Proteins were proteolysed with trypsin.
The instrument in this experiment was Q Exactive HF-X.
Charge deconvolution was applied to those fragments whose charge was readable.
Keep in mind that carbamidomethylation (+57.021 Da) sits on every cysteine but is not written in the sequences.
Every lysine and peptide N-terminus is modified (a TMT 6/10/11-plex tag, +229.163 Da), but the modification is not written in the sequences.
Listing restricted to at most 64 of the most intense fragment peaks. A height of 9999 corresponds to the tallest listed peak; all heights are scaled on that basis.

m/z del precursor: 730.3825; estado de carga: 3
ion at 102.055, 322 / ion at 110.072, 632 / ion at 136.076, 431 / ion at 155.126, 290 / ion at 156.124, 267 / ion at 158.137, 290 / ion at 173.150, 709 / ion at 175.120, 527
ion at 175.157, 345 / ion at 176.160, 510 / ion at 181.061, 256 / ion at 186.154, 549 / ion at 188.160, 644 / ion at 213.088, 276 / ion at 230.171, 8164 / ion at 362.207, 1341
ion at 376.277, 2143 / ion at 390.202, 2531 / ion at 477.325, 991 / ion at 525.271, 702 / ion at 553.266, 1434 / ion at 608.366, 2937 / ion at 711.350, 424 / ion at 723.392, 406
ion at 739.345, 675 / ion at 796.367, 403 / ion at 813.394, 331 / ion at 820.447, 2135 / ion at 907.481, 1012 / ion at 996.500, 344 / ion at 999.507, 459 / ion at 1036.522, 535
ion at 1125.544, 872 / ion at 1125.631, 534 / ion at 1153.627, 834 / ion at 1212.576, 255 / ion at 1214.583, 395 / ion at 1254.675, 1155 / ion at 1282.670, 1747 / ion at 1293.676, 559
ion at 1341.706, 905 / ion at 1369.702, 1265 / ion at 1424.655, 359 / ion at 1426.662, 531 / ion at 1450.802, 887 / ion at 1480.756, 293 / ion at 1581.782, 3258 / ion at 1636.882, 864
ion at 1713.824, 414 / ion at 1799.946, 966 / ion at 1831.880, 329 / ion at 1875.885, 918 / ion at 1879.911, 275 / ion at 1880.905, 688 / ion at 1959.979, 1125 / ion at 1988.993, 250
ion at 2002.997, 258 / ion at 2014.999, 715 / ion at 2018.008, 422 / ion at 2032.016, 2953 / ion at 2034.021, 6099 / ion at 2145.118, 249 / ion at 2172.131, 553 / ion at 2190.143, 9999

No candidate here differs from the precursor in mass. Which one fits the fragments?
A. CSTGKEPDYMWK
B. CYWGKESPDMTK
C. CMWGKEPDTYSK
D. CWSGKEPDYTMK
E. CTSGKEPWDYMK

Chosen: B (CYWGKESPDMTK). The counts of b and y ions that match are 3 for A, 18 for B, 3 for C, 5 for D and 3 for E.

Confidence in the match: 0.99
Ion assignments: 230.171 (cleaved tag), 1581.782 (b9), 608.366 (y3), 390.202 (b1), 376.277 (y1), 820.447 (y5), 1282.670 (b6), 553.266 (b2), 362.207 (a1), 1369.702 (b7), 1254.675 (a6), 907.481 (y6), 477.325 (y2), 1799.946 (y11), 1341.706 (a7), 1450.802 (y9), 1636.882 (y10), 1153.627 (b5), 525.271 (a2), 739.345 (b3), 1036.522 (y7), 1125.631 (a5), 136.076 (Imm-Y), 711.350 (a3), 723.392 (y4), 796.367 (b4), 102.055 (Imm-E)